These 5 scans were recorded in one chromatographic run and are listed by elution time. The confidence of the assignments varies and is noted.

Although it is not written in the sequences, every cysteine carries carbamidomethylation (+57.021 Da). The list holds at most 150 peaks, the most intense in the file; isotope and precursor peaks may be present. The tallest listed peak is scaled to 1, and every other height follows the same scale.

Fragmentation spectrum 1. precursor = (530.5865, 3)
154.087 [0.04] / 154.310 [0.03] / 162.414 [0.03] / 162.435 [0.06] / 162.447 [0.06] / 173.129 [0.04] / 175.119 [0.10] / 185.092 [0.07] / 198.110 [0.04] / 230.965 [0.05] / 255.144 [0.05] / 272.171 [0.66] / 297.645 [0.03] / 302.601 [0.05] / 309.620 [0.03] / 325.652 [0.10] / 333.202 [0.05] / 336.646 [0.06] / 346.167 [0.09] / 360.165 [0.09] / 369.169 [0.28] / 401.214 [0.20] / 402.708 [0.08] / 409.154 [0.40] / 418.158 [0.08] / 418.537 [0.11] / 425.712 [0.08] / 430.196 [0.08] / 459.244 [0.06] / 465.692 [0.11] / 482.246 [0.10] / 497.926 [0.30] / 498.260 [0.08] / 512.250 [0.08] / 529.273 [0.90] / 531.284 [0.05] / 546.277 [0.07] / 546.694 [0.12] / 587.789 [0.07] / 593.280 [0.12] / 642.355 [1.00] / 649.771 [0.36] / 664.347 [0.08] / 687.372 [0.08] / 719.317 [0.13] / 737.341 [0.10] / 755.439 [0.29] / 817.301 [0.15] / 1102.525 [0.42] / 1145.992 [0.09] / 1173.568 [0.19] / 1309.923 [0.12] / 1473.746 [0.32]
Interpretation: RTHS[Phospho]EGSLLQEPR
ID confidence: 0.80
Could also be: RT[Phospho]HSEGSLLQEPR, 0.10; RTHSEGS[Phospho]LLQEPR, 0.05
Identified fragments (top candidate):
175.119	y1
198.110	b3++
255.144	y2-NH3
272.171	y2
325.652	b6-H3PO4++
369.169	b7-H3PO4++
401.214	y3
409.154	b7-H2O++
418.158	b7++
425.712	b8-H3PO4++
465.692	b8-H2O++
497.926	prec-H3PO4+++
498.260	prec-H3PO4+++ iso1
512.250	y4-NH3
593.280	b5-H3PO4
642.355	y5
755.439	y6
817.301	b7-H2O

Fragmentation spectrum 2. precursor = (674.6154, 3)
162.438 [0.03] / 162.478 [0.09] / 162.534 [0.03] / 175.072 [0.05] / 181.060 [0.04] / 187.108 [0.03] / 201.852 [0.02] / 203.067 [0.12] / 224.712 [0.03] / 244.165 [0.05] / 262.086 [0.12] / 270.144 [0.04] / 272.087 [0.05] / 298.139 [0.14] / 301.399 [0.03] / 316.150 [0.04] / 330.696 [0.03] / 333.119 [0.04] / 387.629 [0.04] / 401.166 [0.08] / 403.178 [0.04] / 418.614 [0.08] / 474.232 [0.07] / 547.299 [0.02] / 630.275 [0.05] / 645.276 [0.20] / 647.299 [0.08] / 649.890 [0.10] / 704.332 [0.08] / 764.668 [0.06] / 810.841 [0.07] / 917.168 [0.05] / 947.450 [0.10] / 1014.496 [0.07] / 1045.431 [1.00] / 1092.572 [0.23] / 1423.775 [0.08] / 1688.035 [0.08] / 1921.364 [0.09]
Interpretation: DSLSDSVSGEPSTDPHS[Phospho]PK
ID confidence: 0.90
Formula: C79H125N22O38P
Identified fragments:
175.072	a2
187.108	SV internal
203.067	b2
244.165	y2
298.139	b3-H2O
316.150	b3
401.166	PSTD internal
403.178	b4
474.232	y9-H3PO4++
547.299	y5-H3PO4
645.276	y5
947.450	y9-H3PO4
1045.431	y9

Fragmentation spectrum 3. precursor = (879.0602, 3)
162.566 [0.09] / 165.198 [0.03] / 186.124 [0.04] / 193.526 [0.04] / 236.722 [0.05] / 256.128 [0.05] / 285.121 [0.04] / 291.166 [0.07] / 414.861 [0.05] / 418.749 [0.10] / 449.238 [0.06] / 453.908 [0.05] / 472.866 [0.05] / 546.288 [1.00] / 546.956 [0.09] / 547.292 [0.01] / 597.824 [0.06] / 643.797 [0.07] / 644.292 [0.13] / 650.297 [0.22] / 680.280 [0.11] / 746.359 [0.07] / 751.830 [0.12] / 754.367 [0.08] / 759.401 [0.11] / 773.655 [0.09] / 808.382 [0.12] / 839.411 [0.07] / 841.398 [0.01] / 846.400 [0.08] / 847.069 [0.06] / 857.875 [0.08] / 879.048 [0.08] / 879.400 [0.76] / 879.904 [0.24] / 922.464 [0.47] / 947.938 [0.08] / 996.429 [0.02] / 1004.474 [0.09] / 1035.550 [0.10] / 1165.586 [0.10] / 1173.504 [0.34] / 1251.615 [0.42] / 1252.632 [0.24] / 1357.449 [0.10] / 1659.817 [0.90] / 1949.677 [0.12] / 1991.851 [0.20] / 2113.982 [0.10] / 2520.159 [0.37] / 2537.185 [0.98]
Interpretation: S[Phospho]QSQHELDEHLSELYNVPSASGK
ID confidence: 0.85
Could also be: SQS[Phospho]QHELDEHLSELYNVPSASGK, 0.05
Formula: C108H168N31O44P
Source protein: Tyrosine-protein phosphatase (LOC113064767, A0A6P6M4G0)
Identified fragments (top candidate):
186.124	y2-H2O
256.128	PSA internal
285.121	b3-H3PO4
291.166	y3
449.238	y5
546.288	y6
547.292	y6 iso1
643.797	b11-H3PO4++
751.830	b13-H3PO4++
759.401	y8
846.400	prec-H3PO4+++
922.464	y9
1035.550	y10
1173.504	b10-H3PO4
1251.615	y12

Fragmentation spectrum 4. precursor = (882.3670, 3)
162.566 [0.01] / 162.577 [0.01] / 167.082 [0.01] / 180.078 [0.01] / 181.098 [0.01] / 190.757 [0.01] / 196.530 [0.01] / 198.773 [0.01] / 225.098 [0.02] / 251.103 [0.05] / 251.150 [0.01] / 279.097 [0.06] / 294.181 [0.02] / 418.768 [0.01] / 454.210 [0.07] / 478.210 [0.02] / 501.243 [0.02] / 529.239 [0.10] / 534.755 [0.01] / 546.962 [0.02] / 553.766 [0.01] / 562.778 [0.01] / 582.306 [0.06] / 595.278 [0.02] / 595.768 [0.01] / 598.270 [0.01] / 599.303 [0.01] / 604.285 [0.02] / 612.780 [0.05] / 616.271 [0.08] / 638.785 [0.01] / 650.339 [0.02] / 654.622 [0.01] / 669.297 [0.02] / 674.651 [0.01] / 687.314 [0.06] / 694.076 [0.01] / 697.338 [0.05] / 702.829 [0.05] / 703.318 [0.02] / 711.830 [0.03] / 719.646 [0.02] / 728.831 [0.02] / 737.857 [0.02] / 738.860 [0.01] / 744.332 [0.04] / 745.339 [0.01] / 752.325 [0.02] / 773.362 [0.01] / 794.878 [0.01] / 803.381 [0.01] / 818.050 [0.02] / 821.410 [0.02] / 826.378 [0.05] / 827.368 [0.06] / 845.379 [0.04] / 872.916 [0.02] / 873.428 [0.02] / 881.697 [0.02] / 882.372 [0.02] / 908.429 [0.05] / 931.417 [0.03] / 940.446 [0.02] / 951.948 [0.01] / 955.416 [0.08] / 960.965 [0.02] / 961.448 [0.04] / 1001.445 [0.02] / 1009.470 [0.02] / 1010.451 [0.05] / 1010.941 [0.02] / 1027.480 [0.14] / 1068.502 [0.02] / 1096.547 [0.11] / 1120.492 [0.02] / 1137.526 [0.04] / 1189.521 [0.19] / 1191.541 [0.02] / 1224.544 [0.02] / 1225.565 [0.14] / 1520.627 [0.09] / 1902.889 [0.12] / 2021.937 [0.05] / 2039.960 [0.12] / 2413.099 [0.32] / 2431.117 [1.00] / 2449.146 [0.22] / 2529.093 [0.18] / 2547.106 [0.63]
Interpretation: DYLHSAGTIS[Phospho]PTSS[Phospho]LEEDKCFK
ID confidence: 0.80
Could also be: DYLHSAGTIS[Phospho]PTS[Phospho]SLEEDKCFK, 0.20
Identified fragments (top candidate):
251.103	a2
279.097	b2
294.181	y2
454.210	y3
478.210	y7++
501.243	a4
529.239	b4
534.755	y8++
562.778	b11-H3PO4++
582.306	y4
598.270	b5-H2O
612.780	y10-H3PO4++
616.271	b5
669.297	b6-H2O
687.314	b6
697.338	y5
711.830	y12-H3PO4++
744.332	b7
745.339	b7 iso1
826.378	y6
827.368	b8-H2O
845.379	b8
882.372	prec+++
940.446	b9-H2O
955.416	y7
1027.480	b10-H3PO4
1068.502	y8
1137.526	y9-H3PO4
1224.544	y10-H3PO4
1520.627	y12

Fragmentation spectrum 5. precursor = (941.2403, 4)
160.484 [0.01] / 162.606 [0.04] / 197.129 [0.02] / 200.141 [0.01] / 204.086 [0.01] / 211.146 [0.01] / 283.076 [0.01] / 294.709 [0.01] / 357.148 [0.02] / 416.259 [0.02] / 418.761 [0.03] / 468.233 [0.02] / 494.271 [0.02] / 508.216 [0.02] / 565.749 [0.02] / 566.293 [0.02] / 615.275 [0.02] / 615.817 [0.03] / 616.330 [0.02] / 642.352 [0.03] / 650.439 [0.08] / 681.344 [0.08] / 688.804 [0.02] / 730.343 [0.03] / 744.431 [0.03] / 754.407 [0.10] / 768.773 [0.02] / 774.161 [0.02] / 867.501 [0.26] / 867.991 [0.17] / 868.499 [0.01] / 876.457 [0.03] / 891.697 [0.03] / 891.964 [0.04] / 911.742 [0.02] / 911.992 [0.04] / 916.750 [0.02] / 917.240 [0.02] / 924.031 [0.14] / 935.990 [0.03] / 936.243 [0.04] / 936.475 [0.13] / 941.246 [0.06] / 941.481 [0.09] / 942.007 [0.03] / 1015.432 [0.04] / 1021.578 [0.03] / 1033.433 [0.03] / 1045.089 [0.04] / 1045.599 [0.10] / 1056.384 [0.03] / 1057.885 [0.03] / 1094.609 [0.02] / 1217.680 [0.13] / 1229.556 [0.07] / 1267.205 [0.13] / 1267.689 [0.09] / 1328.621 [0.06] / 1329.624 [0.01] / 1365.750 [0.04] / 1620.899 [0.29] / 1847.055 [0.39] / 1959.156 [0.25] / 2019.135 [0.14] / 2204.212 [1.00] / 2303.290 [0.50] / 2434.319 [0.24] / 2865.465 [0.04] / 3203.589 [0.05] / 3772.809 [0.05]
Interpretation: KAPAGS[Phospho]PQESPVVMVDELLILRPHQLSFPEAGLR
ID confidence: 0.75
Could also be: KAPAGSPQES[Phospho]PVVMVDELLILRPHQLSFPEAGLR, 0.15
Source protein: Sodium/potassium/calcium exchanger 3 (LOC113051724, A0A6P6KGP6)
Identified fragments (top candidate):
197.129	PV internal
200.141	b2
416.259	y4
468.233	b10-H3PO4++
494.271	b6-H3PO4
508.216	b10-H2O++
565.749	b11++
566.293	b12-H3PO4++
615.275	b12++
615.817	b13-H3PO4++
642.352	y6
681.344	b14-H3PO4++
730.343	b14++
754.407	y13++
867.501	y15++
876.457	y8
916.750	prec-H3PO4++++
924.031	y16++
941.246	prec++++
1015.432	b10-H2O
1033.433	b10
1045.089	y18++
1217.680	y21++
1229.556	b12
1267.205	y22++
1328.621	b13
1329.624	b13 iso1
1620.899	y14
1847.055	y16
2204.212	y19
2303.290	y20
2434.319	y21

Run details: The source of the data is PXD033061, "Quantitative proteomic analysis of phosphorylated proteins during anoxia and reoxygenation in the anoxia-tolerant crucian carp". Biological source: Carassius carassius. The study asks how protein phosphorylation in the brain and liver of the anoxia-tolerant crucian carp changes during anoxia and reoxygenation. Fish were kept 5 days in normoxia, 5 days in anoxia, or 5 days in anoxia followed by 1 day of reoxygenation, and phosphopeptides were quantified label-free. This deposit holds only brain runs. Sample conditions: material: brain; extract: phosphopeptides (TiO2 enrichment). enzyme=trypsin. Instrument = Q Exactive.